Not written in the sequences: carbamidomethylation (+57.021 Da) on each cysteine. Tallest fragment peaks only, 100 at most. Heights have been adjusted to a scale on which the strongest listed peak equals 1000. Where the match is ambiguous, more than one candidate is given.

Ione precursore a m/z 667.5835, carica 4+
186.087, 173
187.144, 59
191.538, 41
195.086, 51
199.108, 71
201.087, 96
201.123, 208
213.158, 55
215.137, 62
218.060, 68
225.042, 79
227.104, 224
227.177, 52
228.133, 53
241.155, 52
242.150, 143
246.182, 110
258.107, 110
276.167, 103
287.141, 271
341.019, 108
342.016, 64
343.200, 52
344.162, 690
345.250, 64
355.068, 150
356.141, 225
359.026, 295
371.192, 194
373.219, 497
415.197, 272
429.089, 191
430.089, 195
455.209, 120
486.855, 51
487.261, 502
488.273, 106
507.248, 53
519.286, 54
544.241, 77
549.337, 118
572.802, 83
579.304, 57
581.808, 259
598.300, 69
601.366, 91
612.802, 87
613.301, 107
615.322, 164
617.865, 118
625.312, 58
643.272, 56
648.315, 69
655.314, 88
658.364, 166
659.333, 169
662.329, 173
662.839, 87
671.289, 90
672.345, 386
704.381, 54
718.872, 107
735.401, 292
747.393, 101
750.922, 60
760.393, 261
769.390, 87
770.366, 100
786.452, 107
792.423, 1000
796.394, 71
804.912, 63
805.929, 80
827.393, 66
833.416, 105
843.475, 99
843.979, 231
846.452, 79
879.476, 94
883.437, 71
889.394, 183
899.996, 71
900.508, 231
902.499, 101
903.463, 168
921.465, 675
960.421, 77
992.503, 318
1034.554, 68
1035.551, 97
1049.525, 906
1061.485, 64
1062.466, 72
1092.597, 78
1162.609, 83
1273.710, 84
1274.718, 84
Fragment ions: 276.167 (y_2 +TR), 373.219 (y_3 +P), 487.261 (y_4 +N), 615.322 (y_5 +Q), 672.345 (y_6 +G), 889.394 (y_8 +GC), 960.421 (y_9 +A), 1061.485 (y_10 +T), 625.312 (b_6), 747.393 (b_14++), 598.300 (y_5-NH3), 655.314 (y_6-NH3), 1035.551 (b_10-H2O)
Candidate sequences: {"VAPEEVSEVIFGHVLTAGCGQNPTR": "90%"}
Chemical formula: C115H183N33O38S
Monoisotopic mass: 2666.3122 Da
Mass error: -2.8 ppm
Intensity explained: 16%
Bonds covered: 10 of 24
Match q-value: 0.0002
Protein: Acetyl-CoA acetyltransferase, cytosolic (LOC100760000, G3HGP4)
Observed mass: 2666.305 Da

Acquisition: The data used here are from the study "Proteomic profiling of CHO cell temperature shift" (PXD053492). This sample is of Cricetulus griseus origin. Recorded for this sample: strain: CHO-K1 (monoclonal antibody producing); material: cells; medium: SFM-II; treatment: temperature shift to 31 °C. For digestion, trypsin was used. Setup: Orbitrap Eclipse, HCD.